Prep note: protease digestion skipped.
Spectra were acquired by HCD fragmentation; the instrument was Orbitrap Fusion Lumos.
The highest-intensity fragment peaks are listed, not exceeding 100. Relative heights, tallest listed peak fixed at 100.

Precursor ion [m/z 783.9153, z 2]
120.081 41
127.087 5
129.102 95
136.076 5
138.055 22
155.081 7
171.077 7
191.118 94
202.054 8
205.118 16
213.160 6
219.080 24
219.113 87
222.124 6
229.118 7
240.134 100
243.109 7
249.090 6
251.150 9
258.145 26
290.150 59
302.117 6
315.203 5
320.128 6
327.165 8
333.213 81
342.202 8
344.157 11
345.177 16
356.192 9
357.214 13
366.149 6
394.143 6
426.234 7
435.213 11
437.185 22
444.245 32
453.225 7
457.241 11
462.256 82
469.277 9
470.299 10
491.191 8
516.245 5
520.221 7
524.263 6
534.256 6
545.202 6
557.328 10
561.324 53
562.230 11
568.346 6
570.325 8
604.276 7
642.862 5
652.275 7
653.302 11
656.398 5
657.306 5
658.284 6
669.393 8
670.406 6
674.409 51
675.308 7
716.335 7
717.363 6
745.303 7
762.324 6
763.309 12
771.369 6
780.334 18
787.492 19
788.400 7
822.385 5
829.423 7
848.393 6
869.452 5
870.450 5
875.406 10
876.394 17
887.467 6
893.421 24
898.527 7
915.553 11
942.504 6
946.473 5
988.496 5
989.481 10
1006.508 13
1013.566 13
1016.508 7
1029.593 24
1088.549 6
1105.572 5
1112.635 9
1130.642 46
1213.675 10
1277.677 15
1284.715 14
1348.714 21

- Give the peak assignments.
  205.118	y2 +SV
333.213	y3 +K
462.256	y4 +E
561.324	y5 +V
674.409	y6 +L
787.492	y7 +I
915.553	y8 +Q
1029.593	y9 +N
1130.642	y10 +T
1277.677	y11 +M(ox)
1348.714	y12 +A
219.113	b2 +AF
290.150	b3 +A
437.185	b4 +M(ox)
652.275	b6 +TN
780.334	b7 +Q
893.421	b8 +I
1006.508	b9 +L
1105.572	b10 +V
315.203	y3-H2O
444.245	y4-H2O
656.398	y6-H2O
898.527	y8-NH3
1112.635	y10-H2O
1213.675	y11-CH4SO
1284.715	y12-CH4SO
520.221	b5-H2O
716.335	b7-CH4SO
762.324	b7-H2O
763.309	b7-NH3
829.423	b8-CH4SO
875.406	b8-H2O
876.394	b8-NH3
942.504	b9-CH4SO
988.496	b9-H2O
989.481	b9-NH3
1088.549	b10-NH3
191.118	a2
213.160	int. LV
219.080	int. AM(ox)
229.118	int. VE
240.134	int. EK-H2O
243.109	int. NQ
249.090	int. M(ox)T
258.145	int. EK
302.117	int. AM(ox)T-H2O
320.128	int. AM(ox)T
327.165	int. EKS-H2O
342.202	int. LVE
344.157	int. TNQ
345.177	int. EKS
356.192	int. NQI
357.214	int. VEK
366.149	int. FAM(ox)
457.241	int. TNQI
469.277	int. NQIL
470.299	int. LVEK
491.191	int. M(ox)TNQ
120.081	imm F

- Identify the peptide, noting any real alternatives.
  AFAM(ox)TNQILVEKSV 0.99

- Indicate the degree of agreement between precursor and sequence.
  The expected m/z is 783.9134, making the error +2.4 ppm.

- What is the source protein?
  Carbamoyl-phosphate synthase [ammonia], mitochondrial (CPS1, P31327), residues 613 to 626.

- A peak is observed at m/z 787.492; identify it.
  m/z 787.492 = y7; the last 7 residues (ILVEKSV), charge 1+.